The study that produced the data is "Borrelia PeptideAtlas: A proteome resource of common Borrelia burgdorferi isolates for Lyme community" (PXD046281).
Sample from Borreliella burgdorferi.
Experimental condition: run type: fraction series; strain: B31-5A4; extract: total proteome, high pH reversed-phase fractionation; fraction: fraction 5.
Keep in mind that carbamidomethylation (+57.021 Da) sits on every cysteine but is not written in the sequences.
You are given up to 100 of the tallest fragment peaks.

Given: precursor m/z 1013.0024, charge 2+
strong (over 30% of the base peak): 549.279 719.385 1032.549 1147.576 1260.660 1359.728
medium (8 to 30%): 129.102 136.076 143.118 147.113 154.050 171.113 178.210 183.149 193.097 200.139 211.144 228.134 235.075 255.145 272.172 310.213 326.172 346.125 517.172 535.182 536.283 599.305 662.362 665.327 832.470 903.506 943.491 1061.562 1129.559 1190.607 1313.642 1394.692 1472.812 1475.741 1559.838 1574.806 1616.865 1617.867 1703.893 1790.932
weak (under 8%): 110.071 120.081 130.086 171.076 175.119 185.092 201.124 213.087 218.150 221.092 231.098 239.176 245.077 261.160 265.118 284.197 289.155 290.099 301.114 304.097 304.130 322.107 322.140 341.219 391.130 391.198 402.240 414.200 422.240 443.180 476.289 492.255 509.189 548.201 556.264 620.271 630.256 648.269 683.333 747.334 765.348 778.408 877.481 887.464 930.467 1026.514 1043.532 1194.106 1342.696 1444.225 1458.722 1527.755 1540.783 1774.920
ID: SM[Oxidation]SSGSIVLDEALGIGGYPR (very high, 99%)
Modifications: oxidation on M2
Monoisotopic mass: 2023.9885 Da
Error: +0.9 ppm
Matched intensity: 62%
Cleavages seen: 17 of 19
Stretches of unproven order: S1-M2, G17-Y18
Fragment annotation: 175.12: y1 +R; 272.17: y2 +P; 492.26: y4 +GY; 549.28: y5 +G; 662.36: y6 +I; 719.39: y7 +G; 832.47: y8 +L; 903.51: y9 +A; 1032.55: y10 +E; 1147.58: y11 +D; 1260.66: y12 +L; 1359.73: y13 +V; 1472.81: y14 +I; 1559.84: y15 +S; 1616.87: y16 +G; 1703.89: y17 +S; 1790.93: y18 +S; 235.08: b2 +SM[Oxidation]; 322.11: b3 +S; 765.35: b8; 255.15: y2-NH3; 1129.56: y11-H2O; 1342.70: y13-NH3; 887.46: y18-NH3²⁺; 171.08: b2-CH4SO; 304.10: b3-H2O; 391.13: b4-H2O; 535.18: b6-H2O; 648.27: b7-H2O; 747.33: b8-H2O; 1458.72: b15-H2O; 143.12: internal LG-CO; 171.11: internal LG; 193.10: internal GY-CO; 201.12: internal SI; 221.09: internal GY; 228.13: internal GIG; 245.08: internal DE; 284.20: internal LGI; 341.22: internal LGIG; 391.20: internal IGGY; 136.08: imm(Y); 1617.87: y16 M+1